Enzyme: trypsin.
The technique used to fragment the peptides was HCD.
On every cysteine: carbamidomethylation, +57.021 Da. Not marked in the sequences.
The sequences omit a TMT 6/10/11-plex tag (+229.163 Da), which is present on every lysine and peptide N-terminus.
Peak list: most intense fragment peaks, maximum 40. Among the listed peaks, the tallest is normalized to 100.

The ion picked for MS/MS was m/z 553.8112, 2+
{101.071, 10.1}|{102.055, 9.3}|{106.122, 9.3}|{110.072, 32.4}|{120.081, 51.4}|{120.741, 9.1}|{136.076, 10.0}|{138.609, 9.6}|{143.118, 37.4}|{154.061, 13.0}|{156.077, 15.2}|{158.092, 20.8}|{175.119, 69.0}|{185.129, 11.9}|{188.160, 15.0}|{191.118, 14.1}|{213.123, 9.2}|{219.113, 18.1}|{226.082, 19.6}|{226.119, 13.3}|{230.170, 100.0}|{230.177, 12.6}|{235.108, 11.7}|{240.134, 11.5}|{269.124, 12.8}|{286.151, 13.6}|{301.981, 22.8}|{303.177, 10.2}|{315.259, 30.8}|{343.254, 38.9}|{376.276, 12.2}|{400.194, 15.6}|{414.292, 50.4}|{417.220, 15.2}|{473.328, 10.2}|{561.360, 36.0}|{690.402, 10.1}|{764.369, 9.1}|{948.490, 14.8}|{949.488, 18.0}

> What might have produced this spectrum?
- LAFENQR [almost certain, 98%]

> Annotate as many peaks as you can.
whole tag at 230.170 | y1 at 175.119 | imm F at 120.081 | b2 at 414.292 | b1 at 343.254 | b3 at 561.360 | a1 at 315.259 | y1-NH3 at 158.092 | int AF at 219.113 | y3-NH3 at 400.194 | y3 at 417.220 | int AF-CO at 191.118 | y2-NH3 at 286.151 | y2 at 303.177 | imm Q at 101.071 | b4 at 690.402 | imm E at 102.055 | y6 at 764.369

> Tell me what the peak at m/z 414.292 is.
Ion b2 is the peak at m/z 414.292: the first 2 residues (LA), charge 1+.

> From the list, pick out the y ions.
y1, y2, y3 and y6.

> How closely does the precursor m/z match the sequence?
Since the calculated m/z is 553.8114, the error works out to -0.4 ppm.

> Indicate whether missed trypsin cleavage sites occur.
Zero missed sites.